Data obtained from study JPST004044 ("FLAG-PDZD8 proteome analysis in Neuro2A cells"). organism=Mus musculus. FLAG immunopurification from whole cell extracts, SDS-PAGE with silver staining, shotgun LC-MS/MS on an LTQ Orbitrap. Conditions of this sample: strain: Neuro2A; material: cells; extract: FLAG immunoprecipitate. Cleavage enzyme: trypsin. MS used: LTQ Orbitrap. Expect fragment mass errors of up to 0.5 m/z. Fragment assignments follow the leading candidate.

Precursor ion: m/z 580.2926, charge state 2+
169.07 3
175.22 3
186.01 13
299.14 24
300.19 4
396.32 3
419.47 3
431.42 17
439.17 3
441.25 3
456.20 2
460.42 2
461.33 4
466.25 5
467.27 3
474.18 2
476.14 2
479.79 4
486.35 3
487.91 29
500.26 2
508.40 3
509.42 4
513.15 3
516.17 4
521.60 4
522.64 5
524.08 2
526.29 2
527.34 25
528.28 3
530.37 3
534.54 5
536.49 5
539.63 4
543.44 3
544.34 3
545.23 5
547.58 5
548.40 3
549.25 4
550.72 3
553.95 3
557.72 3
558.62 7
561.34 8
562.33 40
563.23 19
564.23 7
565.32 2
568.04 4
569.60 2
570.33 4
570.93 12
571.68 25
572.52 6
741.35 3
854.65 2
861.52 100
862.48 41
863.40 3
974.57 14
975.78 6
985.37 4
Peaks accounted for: 169.07 -> b2-NH3, 175.22 -> y1, 186.01 -> b2, 299.14 -> b3, 396.32 -> b4, 431.42 -> y7^2, 487.91 -> y8^2, 530.37 -> y4-H2O, 741.35 -> b7, 861.52 -> y7, 862.48 -> y7 isotope, 974.57 -> y8, 985.37 -> b9
Ranked matches:
1. GQLPESELMR (firm)
Molecular formula: C48H82N14O17S
Monoisotopic mass: 1158.5703 Da
Precursor mass error: +0.3 ppm
Intensity explained: 47%
Bond coverage: 5 of 9
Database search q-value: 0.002
Species: Mus musculus
Order not shown by the fragments: G1-Q2, E5-E7, L8-M9